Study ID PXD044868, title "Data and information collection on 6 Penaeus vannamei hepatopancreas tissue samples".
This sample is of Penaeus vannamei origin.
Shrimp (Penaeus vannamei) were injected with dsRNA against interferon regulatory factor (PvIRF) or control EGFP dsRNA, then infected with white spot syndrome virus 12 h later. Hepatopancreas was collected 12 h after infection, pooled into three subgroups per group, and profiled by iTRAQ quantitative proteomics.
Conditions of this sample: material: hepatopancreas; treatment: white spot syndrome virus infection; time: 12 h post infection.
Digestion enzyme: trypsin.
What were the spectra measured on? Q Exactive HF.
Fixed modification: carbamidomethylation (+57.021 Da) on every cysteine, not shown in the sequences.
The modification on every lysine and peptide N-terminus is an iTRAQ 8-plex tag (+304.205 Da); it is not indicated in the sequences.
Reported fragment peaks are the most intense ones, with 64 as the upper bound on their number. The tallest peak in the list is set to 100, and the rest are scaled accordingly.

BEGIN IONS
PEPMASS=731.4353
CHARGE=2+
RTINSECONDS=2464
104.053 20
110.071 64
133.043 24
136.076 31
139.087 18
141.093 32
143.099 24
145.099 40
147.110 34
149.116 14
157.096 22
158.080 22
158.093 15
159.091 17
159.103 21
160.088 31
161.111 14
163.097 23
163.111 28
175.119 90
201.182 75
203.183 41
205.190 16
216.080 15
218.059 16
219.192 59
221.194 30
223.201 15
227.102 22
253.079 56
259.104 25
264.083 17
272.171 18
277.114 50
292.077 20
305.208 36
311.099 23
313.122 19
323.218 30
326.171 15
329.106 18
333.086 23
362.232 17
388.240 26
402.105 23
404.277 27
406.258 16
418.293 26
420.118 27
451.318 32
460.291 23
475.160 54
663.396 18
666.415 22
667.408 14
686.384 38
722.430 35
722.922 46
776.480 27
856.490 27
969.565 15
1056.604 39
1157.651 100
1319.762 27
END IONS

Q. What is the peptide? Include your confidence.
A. TSLGLPEVVSR (confidence 0.99)

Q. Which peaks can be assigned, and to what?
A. 158.093 is y1-17; 175.119 is y1; 326.171 is internal-PEV; 406.258 is b1; 460.291 is y4; 663.396 is b4; 686.384 is y6; 722.430 is p-18^2; 722.922 is p-17^2; 776.480 is b5; 856.490 is y8; 969.565 is y9; 1056.604 is y10

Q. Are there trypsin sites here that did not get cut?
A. None present.

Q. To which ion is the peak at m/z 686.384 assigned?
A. The peak at m/z 686.384 is the ion y6, which here means the last 6 residues (PEVVSR), charge 1+.

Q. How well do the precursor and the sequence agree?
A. The m/z calculates to 731.4326, so the error is +3.8 ppm.

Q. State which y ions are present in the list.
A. y1, y4, y6, y8, y9 and y10.